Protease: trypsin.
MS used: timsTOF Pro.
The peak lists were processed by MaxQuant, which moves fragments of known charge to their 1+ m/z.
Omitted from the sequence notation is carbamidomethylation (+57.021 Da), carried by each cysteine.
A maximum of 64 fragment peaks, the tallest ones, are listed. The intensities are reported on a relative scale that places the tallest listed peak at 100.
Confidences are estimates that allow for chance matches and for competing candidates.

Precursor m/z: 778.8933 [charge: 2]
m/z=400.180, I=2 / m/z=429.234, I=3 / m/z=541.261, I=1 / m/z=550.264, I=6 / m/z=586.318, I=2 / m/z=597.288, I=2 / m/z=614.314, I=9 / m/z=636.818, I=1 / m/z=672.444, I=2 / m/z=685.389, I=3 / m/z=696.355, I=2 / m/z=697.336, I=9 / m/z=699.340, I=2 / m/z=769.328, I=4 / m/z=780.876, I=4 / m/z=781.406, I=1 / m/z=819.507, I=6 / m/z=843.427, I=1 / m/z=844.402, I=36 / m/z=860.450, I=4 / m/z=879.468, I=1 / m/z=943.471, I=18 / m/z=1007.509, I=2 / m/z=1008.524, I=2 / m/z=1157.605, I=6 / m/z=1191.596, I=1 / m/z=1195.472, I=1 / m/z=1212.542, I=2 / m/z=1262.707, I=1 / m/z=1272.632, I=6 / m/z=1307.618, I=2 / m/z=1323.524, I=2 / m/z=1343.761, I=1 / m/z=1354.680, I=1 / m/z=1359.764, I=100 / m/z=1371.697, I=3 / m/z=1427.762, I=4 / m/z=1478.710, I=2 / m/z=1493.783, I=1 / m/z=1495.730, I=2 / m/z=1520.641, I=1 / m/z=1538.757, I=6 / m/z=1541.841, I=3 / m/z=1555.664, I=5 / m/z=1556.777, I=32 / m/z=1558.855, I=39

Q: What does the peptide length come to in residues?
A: It contains 12 residues.

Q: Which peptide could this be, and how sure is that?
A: ANVDK[+86.0368]VFFDLM[+15.9949]R
Reliability: fairly high
Runners-up: n/a

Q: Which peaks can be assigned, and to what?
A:
* 844.40 = y6
* 1556.78 = precursor
* 943.47 = y7
* 697.34 = y5
* 614.31 = b5
* 1272.63 = y9
* 550.26 = y4
* 1157.61 = y8
* 860.45 = b7
* 1371.70 = y10
* 429.23 = int(VDK[+86.0368])
* 597.29 = b5-NH3
* 400.18 = b4
* 586.32 = a5
* 696.36 = b6-NH3
* 1354.68 = y10-NH3
* 843.43 = b7-NH3
* 879.47 = y7-CH4SO
* 636.82 = y9²⁺

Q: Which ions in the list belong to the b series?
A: b4, b5 and b7.